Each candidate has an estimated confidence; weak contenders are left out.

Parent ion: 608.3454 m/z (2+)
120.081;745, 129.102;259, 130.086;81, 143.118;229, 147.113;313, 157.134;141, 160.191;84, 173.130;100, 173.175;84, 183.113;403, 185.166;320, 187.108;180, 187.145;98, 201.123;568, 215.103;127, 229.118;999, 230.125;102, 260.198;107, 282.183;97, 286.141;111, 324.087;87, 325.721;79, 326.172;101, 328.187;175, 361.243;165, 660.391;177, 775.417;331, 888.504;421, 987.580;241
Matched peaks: 147.113: y1, 260.198: y2, 361.243: y3, 660.391: y6, 775.417: y7, 888.504: y8, 987.580: y9, 229.118: b2, 328.187: b3, 129.102: y1-H2O, 130.086: y1-NH3, 201.123: a2, 187.108: internal DV-CO, 215.103: internal DV, 286.141: internal LDG
Likeliest peptide: LDVLDGLETIK (99%)
Mods: none | Formula: C54H94N12O19 | Precursor error: +0.4 ppm | Share of listed intensity explained: 61% | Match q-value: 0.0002 | Observed mass: 1214.676 Da

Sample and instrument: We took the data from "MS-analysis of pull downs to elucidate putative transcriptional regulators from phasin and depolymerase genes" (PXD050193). Source species: Cupriavidus necator H16. Sample details: strain: Re2058/pCB113 (derived from H16); material: promoter pull-down eluate from crude protein extract; medium: mineral salts medium with canola oil and urea; treatment: promoter DNA pull-down. The peptides result from digestion with trypsin. Measured on Q Exactive HF. Note that fragments of known charge are reported as if singly charged.